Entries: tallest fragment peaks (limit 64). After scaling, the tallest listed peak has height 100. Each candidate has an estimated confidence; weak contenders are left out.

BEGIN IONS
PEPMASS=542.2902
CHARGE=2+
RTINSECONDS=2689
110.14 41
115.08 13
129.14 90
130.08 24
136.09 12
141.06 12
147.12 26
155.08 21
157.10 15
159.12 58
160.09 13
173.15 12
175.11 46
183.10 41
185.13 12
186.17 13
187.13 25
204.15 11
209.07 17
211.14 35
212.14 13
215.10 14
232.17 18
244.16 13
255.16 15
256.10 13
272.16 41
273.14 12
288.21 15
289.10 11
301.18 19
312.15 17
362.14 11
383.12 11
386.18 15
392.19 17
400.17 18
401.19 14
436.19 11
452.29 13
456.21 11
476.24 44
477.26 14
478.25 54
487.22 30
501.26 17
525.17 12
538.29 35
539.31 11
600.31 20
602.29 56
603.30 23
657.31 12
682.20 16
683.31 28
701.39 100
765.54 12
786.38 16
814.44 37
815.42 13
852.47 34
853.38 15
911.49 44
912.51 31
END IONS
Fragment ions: 175.11 y1 +R, 288.21 y2 +L, 538.29 y4 +HI, 765.54 y6 +NI, 852.47 y7 +S, 232.17 b2 +AC(cam), 683.31 b6, 157.10 y1-H2O, 301.18 b3-H2O, 204.15 a2, 383.12 y6^2+ or y3-H2O, 110.14 Imm-H, 539.31 y4 iso1, 853.38 y7 iso1
Shortlist:
- AC(cam)SNIHILR | good
Modified residues: carbamidomethylation on C2
Formula: C45H78N16O13S
Monoisotopic mass: 1082.5655 Da
Mass error: +0.3 ppm
Bonds covered: 6 of 8
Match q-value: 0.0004
Source protein: Diaminopimelate decarboxylase (lysA, P00861)
Measured neutral mass: 1082.566 Da

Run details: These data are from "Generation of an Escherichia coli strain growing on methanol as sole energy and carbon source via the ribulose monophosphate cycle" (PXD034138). The sample was obtained from Escherichia coli. Proteins were proteolysed with trypsin. Measurements were performed with Orbitrap Fusion Lumos as the instrument. MS2 resolution: low (0.5 m/z tolerance).